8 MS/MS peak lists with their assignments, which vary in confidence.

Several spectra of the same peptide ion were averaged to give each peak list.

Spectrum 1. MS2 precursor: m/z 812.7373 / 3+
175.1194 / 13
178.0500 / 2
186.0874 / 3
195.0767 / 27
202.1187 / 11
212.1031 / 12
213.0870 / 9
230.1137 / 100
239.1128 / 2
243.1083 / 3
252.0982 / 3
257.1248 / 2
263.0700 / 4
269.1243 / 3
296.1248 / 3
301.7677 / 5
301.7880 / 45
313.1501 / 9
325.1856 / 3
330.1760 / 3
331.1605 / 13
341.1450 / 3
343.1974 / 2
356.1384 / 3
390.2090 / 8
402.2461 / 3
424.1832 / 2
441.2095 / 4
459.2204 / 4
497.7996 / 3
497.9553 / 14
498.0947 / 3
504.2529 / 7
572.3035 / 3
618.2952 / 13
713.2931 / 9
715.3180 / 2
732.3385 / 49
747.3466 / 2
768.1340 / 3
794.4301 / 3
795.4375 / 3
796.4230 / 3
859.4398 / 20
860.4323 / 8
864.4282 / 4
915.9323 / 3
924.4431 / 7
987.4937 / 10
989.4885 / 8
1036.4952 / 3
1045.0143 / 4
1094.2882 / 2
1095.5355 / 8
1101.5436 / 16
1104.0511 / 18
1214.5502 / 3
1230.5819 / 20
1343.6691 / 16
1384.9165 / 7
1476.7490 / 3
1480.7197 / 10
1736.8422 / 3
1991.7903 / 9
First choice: TQTQLQQQHLENQI[+14.0157]NNNSQR 0.99
Formula: C98H162N36O37
Annotated peaks: 175.1194 -> y1 +R; 390.2090 -> y3 +SQ; 504.2529 -> y4 +N; 618.2952 -> y5 +N; 732.3385 -> y6 +N; 859.4398 -> y7 +I[+14.0157]; 987.4937 -> y8 +Q; 1101.5436 -> y9 +N; 1230.5819 -> y10 +E; 1343.6691 -> y11 +L; 1480.7197 -> y12 +H; 1736.8422 -> y14 +QQ; 989.4885 -> y16²⁺ +LQ; 1104.0511 -> y18²⁺ +TQ; 230.1137 -> b2 +TQ; 331.1605 -> b3 +T; 459.2204 -> b4 +Q; 572.3035 -> b5 +L; 715.3180 -> y6-NH3; 924.4431 -> y15-NH3²⁺; 1045.0143 -> y17-NH3²⁺; 1095.5355 -> y18-NH3²⁺; 212.1031 -> b2-H2O; 213.0870 -> b2-NH3; 313.1501 -> b3-H2O; 441.2095 -> b4-H2O; 202.1187 -> a2; 243.1083 -> internal NQ; 257.1248 -> internal QQ; 325.1856 -> internal TQL-H2O; 343.1974 -> internal TQL; 860.4323 -> y7 13C

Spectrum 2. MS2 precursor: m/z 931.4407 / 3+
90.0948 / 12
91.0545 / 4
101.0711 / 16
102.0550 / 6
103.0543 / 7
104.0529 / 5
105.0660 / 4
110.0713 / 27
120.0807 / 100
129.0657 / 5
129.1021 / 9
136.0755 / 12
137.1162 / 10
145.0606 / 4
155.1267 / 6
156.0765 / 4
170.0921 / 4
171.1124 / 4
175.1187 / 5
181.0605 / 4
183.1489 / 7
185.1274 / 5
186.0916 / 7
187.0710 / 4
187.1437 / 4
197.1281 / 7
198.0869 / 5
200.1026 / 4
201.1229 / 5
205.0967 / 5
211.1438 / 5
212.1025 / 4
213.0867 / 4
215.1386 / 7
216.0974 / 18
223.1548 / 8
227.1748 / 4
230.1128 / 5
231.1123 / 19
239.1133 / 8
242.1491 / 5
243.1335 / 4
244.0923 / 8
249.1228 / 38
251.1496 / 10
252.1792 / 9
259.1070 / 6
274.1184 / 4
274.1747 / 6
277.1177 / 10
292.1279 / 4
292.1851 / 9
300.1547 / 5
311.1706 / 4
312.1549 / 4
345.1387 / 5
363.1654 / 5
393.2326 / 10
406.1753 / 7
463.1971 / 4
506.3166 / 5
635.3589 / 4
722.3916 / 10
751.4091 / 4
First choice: EFFGSSQLSQFMDQNNPLSEITHK[+8.0142] 0.90
Formula: C116[13C]6H182N30[15N]2O41S
Annotated peaks: 155.1267 -> y1 +K[+8.0142]; 292.1851 -> y2 +H; 393.2326 -> y3 +T; 506.3166 -> y4 +I; 635.3589 -> y5 +E; 722.3916 -> y6 +S; 277.1177 -> b2 +EF; 137.1162 -> y1-H2O; 274.1747 -> y2-H2O; 259.1070 -> b2-H2O; 406.1753 -> b3-H2O; 463.1971 -> b4-H2O; 102.0550 -> a1; 249.1228 -> a2; 145.0606 -> internal GS; 183.1489 -> internal PL-CO; 187.1437 -> internal IT-CO; 197.1281 -> internal IT-H2O; 198.0869 -> internal SQ-H2O; 201.1229 -> internal LS; 205.0967 -> internal FG; 211.1438 -> internal PL; 212.1025 -> internal NP; 215.1386 -> internal IT; 216.0974 -> internal SQ; 239.1133 -> internal TH; 242.1491 -> internal QL; 243.1335 -> internal EI; 244.0923 -> internal DQ; 274.1184 -> internal FGS-H2O; 292.1279 -> internal FGS; 363.1654 -> internal SQF; 101.0711 -> imm. Q; 104.0529 -> imm. M; 110.0713 -> imm. H; 120.0807 -> imm. F

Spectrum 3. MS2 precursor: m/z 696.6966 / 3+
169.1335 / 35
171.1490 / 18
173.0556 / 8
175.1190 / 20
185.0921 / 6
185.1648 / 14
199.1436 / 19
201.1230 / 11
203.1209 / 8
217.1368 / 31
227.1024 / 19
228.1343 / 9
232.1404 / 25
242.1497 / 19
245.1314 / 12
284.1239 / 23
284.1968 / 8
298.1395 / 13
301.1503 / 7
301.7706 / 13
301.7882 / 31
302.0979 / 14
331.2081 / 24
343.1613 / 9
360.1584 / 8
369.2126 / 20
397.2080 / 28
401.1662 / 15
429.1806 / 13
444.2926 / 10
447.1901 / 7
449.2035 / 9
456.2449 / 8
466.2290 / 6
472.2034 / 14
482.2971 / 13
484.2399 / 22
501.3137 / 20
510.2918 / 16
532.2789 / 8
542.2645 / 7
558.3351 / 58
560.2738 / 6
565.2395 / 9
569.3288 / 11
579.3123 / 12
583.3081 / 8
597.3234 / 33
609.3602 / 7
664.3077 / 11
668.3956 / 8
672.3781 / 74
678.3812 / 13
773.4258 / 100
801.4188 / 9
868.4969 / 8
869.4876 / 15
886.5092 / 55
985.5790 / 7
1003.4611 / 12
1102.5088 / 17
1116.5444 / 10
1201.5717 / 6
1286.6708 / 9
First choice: LMDSIAK[+43.0058]GDEVLTNGGLVGR 0.99
Formula: C87H150N26O31S
Annotated peaks: 175.1190 -> y1 +R; 232.1404 -> y2 +G; 331.2081 -> y3 +V; 444.2926 -> y4 +L; 501.3137 -> y5 +G; 558.3351 -> y6 +G; 672.3781 -> y7 +N; 773.4258 -> y8 +T; 886.5092 -> y9 +L; 985.5790 -> y10 +V; 1286.6708 -> y13 +GDE; 245.1314 -> b2 +LM; 360.1584 -> b3 +D; 447.1901 -> b4 +S; 560.2738 -> b5 +I; 868.4969 -> y9-H2O; 869.4876 -> y9-NH3; 429.1806 -> b4-H2O; 542.2645 -> b5-H2O; 217.1368 -> a2; 532.2789 -> a5; 173.0556 -> internal GD; 201.1230 -> internal SI; 228.1343 -> internal GGL; 302.0979 -> internal GDE; 401.1662 -> internal GDEV

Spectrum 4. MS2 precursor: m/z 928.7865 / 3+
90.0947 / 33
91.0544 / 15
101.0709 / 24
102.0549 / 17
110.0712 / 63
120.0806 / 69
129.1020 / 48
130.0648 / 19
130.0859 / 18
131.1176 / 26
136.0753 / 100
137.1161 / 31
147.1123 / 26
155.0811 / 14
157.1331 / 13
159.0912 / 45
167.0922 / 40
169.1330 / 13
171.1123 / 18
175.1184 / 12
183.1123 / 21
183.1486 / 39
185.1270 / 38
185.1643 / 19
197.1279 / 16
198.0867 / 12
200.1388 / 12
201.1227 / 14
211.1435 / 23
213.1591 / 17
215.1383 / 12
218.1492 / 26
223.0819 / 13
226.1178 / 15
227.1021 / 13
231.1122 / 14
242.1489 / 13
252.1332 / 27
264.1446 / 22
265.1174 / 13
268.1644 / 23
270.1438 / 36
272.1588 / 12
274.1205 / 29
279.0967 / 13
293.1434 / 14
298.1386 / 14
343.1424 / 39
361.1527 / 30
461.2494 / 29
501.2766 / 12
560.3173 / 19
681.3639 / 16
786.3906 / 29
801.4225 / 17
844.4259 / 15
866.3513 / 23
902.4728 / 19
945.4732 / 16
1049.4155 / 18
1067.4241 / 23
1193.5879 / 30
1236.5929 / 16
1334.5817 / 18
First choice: IC[+57.0215]SIPHPSYH[+57.0215]EEQLAEYIVGWAK 0.40; or IC[+57.0215]SIPH[+57.0215]PSYHEEQLAEYIVGWAK 0.35; or IC[+57.0215]SIPHPSYHEE[+57.0215]QLAEYIVGWAK 0.05; or IC[+57.0215]SIPHPSYHE[+57.0215]EQLAEYIVGWAK 0.05
Positional isomers that this scan does not fully resolve.
Annotated peaks, taking the likeliest candidate: 147.1123 -> y1 +K; 218.1492 -> y2 +A; 461.2494 -> y4 +GW; 560.3173 -> y5 +V; 274.1205 -> b2 +IC[+57.0215]; 361.1527 -> b3 +S; 129.1020 -> y1-H2O; 130.0859 -> y1-NH3; 200.1388 -> y2-H2O; 201.1227 -> y2-NH3; 343.1424 -> b3-H2O; 101.0709 -> imm. Q; 102.0549 -> imm. E; 110.0712 -> imm. H; 136.0753 -> imm. Y; 159.0912 -> imm. W

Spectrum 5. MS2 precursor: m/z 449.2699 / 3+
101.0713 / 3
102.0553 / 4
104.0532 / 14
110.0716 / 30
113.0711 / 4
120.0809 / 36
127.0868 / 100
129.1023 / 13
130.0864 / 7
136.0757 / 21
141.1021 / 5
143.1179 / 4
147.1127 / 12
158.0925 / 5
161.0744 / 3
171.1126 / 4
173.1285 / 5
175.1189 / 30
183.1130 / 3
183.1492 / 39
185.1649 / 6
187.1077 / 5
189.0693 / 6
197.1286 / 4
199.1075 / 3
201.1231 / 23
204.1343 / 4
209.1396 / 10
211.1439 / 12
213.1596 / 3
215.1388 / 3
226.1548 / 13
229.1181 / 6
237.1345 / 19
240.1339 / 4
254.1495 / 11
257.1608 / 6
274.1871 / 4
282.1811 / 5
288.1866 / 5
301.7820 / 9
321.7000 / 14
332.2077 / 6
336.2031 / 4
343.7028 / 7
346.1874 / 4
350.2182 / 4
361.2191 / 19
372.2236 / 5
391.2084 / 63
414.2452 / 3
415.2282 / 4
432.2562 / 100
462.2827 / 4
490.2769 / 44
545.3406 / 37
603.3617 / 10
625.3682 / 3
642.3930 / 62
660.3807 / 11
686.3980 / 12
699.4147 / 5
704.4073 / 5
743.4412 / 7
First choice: PVH[+57.0215]VLTPIASVR 0.65; or [+57.0215]-PVHVLTPIASVR 0.35
Positional isomers that this scan does not fully resolve.
Annotated peaks, taking the likeliest candidate: 175.1189 -> y1 +R; 274.1871 -> y2 +V; 361.2191 -> y3 +S; 432.2562 -> y4 +A; 545.3406 -> y5 +I; 642.3930 -> y6 +P; 321.7000 -> y6²⁺; 743.4412 -> y7 +T; 372.2236 -> y7²⁺; 197.1286 -> b2 +PV; 391.2084 -> b3 +H[+57.0215]; 490.2769 -> b4 +V; 603.3617 -> b5 +L; 704.4073 -> b6 +T; 158.0925 -> y1-NH3; 257.1608 -> y2-NH3; 414.2452 -> y4-H2O; 415.2282 -> y4-NH3; 625.3682 -> y6-NH3; 686.3980 -> b6-H2O; 343.7028 -> b6-H2O²⁺; 462.2827 -> a4; 171.1126 -> internal TP-CO; 183.1492 -> internal PI-CO; 185.1649 -> internal VL-CO; 187.1077 -> internal SV; 199.1075 -> internal TP; 211.1439 -> internal PI; 213.1596 -> internal VL; 215.1388 -> internal LT; 282.1811 -> internal PIA; 110.0716 -> imm. H

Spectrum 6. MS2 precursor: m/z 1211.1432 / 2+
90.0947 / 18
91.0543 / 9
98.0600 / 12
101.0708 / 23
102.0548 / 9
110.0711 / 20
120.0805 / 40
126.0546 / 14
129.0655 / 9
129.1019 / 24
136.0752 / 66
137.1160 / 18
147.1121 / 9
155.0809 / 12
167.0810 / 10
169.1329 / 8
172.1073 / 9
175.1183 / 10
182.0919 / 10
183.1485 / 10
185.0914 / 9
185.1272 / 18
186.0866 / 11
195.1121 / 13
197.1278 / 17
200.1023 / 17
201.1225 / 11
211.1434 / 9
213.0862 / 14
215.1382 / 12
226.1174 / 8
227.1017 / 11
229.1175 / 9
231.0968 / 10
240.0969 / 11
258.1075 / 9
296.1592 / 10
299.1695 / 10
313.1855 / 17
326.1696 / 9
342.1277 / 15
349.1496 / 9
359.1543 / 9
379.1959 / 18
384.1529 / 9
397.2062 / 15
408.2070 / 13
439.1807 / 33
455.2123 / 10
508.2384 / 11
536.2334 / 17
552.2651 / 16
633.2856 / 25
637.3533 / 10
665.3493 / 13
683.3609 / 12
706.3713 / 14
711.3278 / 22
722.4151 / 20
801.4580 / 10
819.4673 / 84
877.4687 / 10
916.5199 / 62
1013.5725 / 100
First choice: QALTEQGYYLQLPPPPEDLLK[+8.0142] 0.90
Formula: C106[13C]6H173N23[15N]2O34
Annotated peaks: 722.4151 -> y6; 819.4673 -> y7 +P; 916.5199 -> y8 +P; 1013.5725 -> y9 +P; 200.1023 -> b2 +QA; 313.1855 -> b3 +L; 137.1160 -> y1-H2O; 801.4580 -> y7-H2O; 182.0919 -> b2-H2O; 296.1592 -> b3-NH3; 397.2062 -> b4-NH3; 711.3278 -> b7-NH3; 101.0708 -> a1; 172.1073 -> a2; 183.1485 -> internal LP-CO; 185.1272 -> internal AL; 186.0866 -> internal QG; 195.1121 -> internal PP; 197.1278 -> internal LT-H2O; 201.1225 -> internal DL-CO; 211.1434 -> internal LP; 213.0862 -> internal TE-H2O; 215.1382 -> internal LT; 227.1017 -> internal PE; 229.1175 -> internal DL; 231.0968 -> internal TE; 240.0969 -> internal EQ-H2O; 258.1075 -> internal EQ; 342.1277 -> internal PED; 349.1496 -> internal QGY; 359.1543 -> internal TEQ; 384.1529 -> internal GYY; 439.1807 -> internal PPED; 455.2123 -> internal PEDL; 536.2334 -> internal PPPED; 552.2651 -> internal PPEDL; 633.2856 -> internal PPPPED; 665.3493 -> internal PPEDLL; 102.0548 -> imm. E; 136.0752 -> imm. Y

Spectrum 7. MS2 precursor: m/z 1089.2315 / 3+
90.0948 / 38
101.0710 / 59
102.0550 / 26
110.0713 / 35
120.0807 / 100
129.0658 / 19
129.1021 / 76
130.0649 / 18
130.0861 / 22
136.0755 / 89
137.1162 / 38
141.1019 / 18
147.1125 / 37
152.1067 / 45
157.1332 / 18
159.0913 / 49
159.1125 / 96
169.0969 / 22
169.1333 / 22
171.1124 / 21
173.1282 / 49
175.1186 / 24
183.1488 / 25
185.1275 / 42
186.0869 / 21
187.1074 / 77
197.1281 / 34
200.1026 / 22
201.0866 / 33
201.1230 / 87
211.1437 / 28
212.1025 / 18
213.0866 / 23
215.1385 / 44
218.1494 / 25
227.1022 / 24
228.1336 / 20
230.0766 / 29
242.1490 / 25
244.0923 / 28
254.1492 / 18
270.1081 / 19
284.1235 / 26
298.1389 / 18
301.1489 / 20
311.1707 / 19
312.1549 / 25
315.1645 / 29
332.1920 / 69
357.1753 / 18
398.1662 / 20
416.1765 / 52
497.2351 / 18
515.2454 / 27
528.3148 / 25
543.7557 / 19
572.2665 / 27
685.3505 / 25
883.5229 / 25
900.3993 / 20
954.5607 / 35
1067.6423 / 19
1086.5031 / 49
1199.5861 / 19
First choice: SVNDVKADEQILDIGDASAQELAEILK[+68.0262]NAK 0.90
Formula: C140H233N37O52
Annotated peaks: 147.1125 -> y1 +K; 218.1494 -> y2 +A; 332.1920 -> y3 +N; 528.3148 -> y4 +K[+68.0262]; 883.5229 -> y7 +EIL; 954.5607 -> y8 +A; 1067.6423 -> y9 +L; 187.1074 -> b2 +SV; 301.1489 -> b3 +N; 416.1765 -> b4 +D; 515.2454 -> b5 +V; 1086.5031 -> b10; 543.7557 -> b10²⁺; 1199.5861 -> b11 +I; 129.1021 -> y1-H2O; 130.0861 -> y1-NH3; 201.1230 -> y2-NH3; 315.1645 -> y3-NH3; 169.0969 -> b2-H2O; 284.1235 -> b3-NH3; 398.1662 -> b4-H2O; 497.2351 -> b5-H2O; 159.1125 -> a2; 244.0923 -> internal GDA; 357.1753 -> internal IGDA; 101.0710 -> imm. Q; 102.0550 -> imm. E

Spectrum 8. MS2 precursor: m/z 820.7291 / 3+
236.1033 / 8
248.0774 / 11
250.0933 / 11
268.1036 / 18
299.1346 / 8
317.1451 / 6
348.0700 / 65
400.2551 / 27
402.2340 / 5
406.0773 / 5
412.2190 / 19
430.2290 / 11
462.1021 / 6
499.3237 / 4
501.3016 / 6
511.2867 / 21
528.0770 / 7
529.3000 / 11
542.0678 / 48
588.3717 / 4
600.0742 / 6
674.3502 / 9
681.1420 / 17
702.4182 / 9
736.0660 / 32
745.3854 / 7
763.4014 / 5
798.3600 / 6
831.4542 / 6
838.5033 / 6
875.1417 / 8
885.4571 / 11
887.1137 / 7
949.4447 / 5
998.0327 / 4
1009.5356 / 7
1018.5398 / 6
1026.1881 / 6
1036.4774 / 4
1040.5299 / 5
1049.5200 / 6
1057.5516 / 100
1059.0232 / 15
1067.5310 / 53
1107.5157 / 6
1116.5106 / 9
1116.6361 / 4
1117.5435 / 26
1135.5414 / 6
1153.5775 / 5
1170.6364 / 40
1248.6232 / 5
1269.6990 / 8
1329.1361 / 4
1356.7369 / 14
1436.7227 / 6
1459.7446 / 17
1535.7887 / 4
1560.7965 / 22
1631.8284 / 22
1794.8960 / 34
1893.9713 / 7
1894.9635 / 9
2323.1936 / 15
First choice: TGGTLVYAT[+79.9663]C[+57.0215]SVLPEENSLQIK 0.85; or TGGTLVYATC[+57.0215]S[+79.9663]VLPEENSLQIK 0.15
Positional isomers that this scan does not fully resolve.
Formula: C103H171N26O39PS
Annotated peaks, taking the likeliest candidate: 588.3717 -> y5; 702.4182 -> y6 +N; 831.4542 -> y7 +E; 1057.5516 -> y9 +PE; 1170.6364 -> y10 +L; 1269.6990 -> y11 +V; 1356.7369 -> y12 +S; 317.1451 -> b4; 430.2290 -> b5 +L; 529.3000 -> b6 +V; 763.4014 -> b8 +YA; 1040.5299 -> y9-NH3; 299.1346 -> b4-H2O; 412.2190 -> b5-H2O; 511.2867 -> b6-H2O; 674.3502 -> b7-H2O; 745.3854 -> b8-H2O; 402.2340 -> a5; 501.3016 -> a6

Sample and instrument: The sample originates from Escherichia coli. Which fragmentation method? HCD.